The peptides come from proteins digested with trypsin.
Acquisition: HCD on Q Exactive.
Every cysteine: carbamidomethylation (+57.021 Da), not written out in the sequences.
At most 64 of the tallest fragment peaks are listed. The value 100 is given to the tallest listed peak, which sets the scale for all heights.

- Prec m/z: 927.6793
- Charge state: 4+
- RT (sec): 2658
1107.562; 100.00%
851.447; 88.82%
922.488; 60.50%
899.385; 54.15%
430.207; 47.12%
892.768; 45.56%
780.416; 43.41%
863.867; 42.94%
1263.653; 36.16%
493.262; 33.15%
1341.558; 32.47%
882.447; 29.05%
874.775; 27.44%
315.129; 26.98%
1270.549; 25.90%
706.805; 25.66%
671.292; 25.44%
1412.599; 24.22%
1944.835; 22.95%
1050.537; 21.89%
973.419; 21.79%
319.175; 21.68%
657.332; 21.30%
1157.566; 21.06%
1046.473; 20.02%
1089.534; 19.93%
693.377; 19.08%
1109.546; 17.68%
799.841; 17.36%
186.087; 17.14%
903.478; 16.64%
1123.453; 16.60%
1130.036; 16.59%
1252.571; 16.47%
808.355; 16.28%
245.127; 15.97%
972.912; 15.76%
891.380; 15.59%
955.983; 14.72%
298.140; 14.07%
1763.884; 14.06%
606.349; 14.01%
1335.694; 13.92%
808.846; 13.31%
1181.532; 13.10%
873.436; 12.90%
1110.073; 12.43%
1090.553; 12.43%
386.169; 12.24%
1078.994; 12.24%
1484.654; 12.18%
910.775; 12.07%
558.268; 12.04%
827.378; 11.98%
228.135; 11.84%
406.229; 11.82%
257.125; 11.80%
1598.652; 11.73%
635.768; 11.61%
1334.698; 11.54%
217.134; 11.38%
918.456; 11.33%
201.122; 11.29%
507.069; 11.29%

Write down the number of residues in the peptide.
Residues: 37.

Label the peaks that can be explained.
406.229 = y4, 493.262 = y5, 606.349 = y6, 693.377 = y7, 780.416 = y8, 851.447 = y9, 922.488 = y10, 1050.537 = y11, 1107.562 = y12, 1263.653 = y14, 1334.698 = y15, 1763.884 = y19, 882.447 = y19^2+, 955.983 = y20^2+, 298.140 = b3, 1123.453 = b10, 1270.549 = b11, 635.768 = b11^2+, 1341.558 = b12, 671.292 = b12^2+, 1412.599 = b13, 706.805 = b13^2+, 1598.652 = b15, 799.841 = b15^2+, 863.867 = b16^2+, 899.385 = b17^2+, 1944.835 = b18, 972.912 = b18^2+, 1090.553 = y12-17, 873.436 = y19-18^2+, 186.087 = int(GQ), 201.122 = int(SI), 217.134 = int(FP-28), 228.135 = int(AGV), 245.127 = int(FP), 257.125 = int(GQA), 315.129 = int(ADQ), 386.169 = int(AADQ), 430.207 = int(PFGQ), 558.268 = int(PFGQAG), 973.419 = b18^2+ isotope, 1335.694 = y15 isotope

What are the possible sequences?
1. APEAAWNHDMFAAADQAFPFGQAGVGQAASSISTGTK, good, 90%

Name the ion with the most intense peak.
The m/z 1107.562 peak is y12, meaning the last 12 residues (GQAASSISTGTK), charge 1+.

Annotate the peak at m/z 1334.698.
You are looking at y15 at m/z 1334.698, which corresponds to the last 15 residues (AGVGQAASSISTGTK), charge 1+.

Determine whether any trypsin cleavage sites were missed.
No.

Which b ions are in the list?
b3, b10, b11, b12, b13, b15, b16, b17 and b18.